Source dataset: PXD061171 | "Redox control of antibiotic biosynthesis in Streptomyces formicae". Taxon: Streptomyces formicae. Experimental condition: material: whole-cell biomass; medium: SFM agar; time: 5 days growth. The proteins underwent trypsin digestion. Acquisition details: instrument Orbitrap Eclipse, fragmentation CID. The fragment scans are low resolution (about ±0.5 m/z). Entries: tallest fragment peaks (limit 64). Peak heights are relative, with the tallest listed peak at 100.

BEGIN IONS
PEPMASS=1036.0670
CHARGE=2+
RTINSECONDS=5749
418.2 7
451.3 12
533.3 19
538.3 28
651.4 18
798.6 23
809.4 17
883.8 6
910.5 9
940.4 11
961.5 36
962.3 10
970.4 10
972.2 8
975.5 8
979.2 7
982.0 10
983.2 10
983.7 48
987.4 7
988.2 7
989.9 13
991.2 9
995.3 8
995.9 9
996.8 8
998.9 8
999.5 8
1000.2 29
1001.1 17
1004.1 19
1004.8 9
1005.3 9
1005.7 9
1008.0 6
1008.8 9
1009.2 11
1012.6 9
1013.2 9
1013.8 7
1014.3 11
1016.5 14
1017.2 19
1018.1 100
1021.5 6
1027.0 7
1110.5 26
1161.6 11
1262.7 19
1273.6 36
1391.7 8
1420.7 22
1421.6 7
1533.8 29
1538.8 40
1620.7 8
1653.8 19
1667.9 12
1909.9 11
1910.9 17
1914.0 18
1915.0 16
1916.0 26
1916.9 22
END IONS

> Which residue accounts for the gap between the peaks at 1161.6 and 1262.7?
Observed difference: 101.1. Matching residue: threonine (T). Residue mass: 101.0.

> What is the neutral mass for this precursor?
From (m/z − 1.00728) × 2 we get 2070.119 Da.

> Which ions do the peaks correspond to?
451.3: y1 | 538.3: y2 | 651.4: y3 | 798.6: y4 | 961.5: y5 | 1161.6: y7 | 1262.7: y8 | 1391.7: y9 | 1538.8: y10 | 1653.8: y11 | 418.2: b1 | 533.3: b2 | 809.4: b4 | 910.5: b5 | 1110.5: b7 | 1273.6: b8 | 1420.7: b9 | 1533.8: b10 | 1620.7: b11 | 1021.5: b6-H2O | 1027.0: parent-H2O²⁺ | 1421.6: b9 iso1

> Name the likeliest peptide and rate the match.
1) (+304.21)-LDFETEAYFLSK(+304.21) [99%]

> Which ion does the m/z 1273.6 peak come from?
Identity of m/z 1273.6: b8 - the first 8 residues (LDFETEAY), charge 1+.

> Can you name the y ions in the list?
y1, y2, y3, y4, y5, y7, y8, y9, y10 and y11.